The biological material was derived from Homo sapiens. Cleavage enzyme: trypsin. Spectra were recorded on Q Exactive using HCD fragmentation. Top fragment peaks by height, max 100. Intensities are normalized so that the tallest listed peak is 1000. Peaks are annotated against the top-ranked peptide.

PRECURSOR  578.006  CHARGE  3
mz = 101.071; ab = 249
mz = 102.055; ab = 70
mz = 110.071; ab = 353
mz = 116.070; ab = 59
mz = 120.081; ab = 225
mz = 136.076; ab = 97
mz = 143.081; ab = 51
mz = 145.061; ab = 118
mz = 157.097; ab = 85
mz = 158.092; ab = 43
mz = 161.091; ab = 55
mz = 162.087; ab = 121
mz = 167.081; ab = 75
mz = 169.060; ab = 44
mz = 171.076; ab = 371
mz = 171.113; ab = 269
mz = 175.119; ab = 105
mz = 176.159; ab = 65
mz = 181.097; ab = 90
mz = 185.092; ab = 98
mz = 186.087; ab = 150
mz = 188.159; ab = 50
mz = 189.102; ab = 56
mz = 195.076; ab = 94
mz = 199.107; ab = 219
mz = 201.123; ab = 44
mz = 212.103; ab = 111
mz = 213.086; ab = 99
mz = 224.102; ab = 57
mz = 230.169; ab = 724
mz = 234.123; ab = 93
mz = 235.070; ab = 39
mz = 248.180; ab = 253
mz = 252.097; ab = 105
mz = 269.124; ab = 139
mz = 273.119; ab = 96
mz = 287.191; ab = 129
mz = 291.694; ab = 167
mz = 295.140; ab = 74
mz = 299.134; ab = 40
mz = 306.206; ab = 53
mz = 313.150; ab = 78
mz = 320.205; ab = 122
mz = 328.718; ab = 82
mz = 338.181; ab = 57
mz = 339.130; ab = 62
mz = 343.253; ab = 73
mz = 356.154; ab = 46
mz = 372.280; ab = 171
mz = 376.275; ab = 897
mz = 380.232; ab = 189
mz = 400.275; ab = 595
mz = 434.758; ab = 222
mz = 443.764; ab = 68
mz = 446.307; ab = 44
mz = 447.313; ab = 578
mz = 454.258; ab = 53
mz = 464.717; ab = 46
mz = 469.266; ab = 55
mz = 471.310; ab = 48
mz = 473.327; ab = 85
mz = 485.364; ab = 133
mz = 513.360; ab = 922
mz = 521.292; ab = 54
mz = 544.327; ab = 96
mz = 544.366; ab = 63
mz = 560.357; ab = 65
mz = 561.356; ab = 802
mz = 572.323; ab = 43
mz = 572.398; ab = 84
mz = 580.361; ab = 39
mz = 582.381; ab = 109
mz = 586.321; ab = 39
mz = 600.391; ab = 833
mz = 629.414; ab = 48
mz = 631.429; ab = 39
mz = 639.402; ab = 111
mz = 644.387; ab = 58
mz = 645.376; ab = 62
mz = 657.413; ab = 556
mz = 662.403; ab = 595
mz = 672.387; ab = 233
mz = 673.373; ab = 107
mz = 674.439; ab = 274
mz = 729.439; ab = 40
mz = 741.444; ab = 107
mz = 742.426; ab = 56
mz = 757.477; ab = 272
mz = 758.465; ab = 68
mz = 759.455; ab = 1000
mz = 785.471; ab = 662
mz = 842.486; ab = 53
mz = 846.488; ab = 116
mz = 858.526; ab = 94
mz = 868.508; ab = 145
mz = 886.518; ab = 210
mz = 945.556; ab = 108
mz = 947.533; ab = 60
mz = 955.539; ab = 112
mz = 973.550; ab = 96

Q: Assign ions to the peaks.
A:
- 376.275: y1
- 447.313: y2
- 561.356: y3
- 662.403: y4
- 759.455: y5
- 380.232: y5 2+
- 846.488: y6
- 947.533: y7
- 287.191: b1
- 400.275: b2
- 513.360: b3
- 600.391: b4
- 657.413: b5
- 785.471: b6
- 886.518: b7
- 973.550: b8
- 544.327: y3-NH3
- 644.387: y4-H2O
- 645.376: y4-NH3
- 741.444: y5-H2O
- 742.426: y5-NH3
- 582.381: b4-H2O
- 639.402: b5-H2O
- 868.508: b7-H2O
- 955.539: b8-H2O
- 372.280: a2
- 485.364: a3
- 572.398: a4
- 629.414: a5
- 757.477: a6
- 858.526: a7
- 945.556: a8
- 145.061: int. SG
- 157.097: int. SP-CO
- 158.092: int. GQ-CO
- 167.081: int. SP-H2O
- 171.113: int. PT-CO
- 181.097: int. PT-H2O
- 185.092: int. SP
- 186.087: int. GQ
- 199.107: int. PT
- 201.123: int. LS
- 273.119: int. SGQ
- 295.140: int. PTN-H2O
- 313.150: int. PTN
- 101.071: imm. Q
- 230.169: whole tag

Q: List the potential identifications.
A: {"(tmt)-GLLSGQTSPTNAK(tmt)": "firm"}

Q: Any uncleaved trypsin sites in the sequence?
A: Count: 0.

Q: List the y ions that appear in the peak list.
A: y1, y2, y3, y4, y5, y6 and y7.

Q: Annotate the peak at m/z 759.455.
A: For m/z 759.455, the assignment is y5: the last 5 residues (PTNAK), charge 1+.